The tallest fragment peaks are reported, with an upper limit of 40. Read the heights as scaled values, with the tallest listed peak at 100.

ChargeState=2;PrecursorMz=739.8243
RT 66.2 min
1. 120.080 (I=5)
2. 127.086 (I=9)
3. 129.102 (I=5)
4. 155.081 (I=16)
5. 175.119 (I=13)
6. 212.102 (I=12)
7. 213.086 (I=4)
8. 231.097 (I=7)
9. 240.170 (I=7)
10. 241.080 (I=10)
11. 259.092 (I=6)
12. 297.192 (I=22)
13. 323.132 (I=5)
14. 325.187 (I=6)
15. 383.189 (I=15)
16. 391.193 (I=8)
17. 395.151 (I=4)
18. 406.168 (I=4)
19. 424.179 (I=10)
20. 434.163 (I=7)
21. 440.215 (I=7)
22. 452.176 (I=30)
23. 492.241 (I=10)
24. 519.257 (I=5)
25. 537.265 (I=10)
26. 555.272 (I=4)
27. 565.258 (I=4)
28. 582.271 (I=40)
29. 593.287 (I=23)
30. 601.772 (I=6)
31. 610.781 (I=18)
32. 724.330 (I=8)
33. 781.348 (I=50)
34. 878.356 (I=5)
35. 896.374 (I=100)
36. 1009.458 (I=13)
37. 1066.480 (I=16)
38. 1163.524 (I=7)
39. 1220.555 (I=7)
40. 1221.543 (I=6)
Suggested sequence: EEGPGIDGMTTSER
Confidence: 99%
Mods: none
Elemental formula: C58H95N17O26S
Theoretical neutral mass: 1477.6355 Da
Cleavages seen: 11 of 13
Organism: Homo sapiens
Precursor neutral mass: 1477.634 Da
Order taken from the database: S12-E13
Fragment matches:
m/z 127.086: internal-GP-CO
m/z 155.081: internal-GP
m/z 175.119: y(1)
m/z 212.102: internal-GPG
m/z 231.097: a(2)
m/z 241.080: b(2)-H2O
m/z 259.092: b(2)
m/z 325.187: internal-GPGI
m/z 383.189: internal-PGID
m/z 391.193: y(3)
m/z 395.151: b(4)-H2O
m/z 440.215: internal-PGIDG
m/z 452.176: b(5)-H2O
m/z 492.241: y(4)
m/z 565.258: b(6)-H2O
m/z 582.271: y(11)²⁺
m/z 593.287: y(5)
m/z 601.772: y(12)-H2O²⁺
m/z 610.781: y(12)²⁺
m/z 724.330: y(6)
m/z 781.348: y(7)
m/z 896.374: y(8)
m/z 1009.458: y(9)
m/z 1066.480: y(10)
m/z 1163.524: y(11)
m/z 1220.555: y(12)

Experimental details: Biological source: Homo sapiens. Spectra were acquired by HCD fragmentation.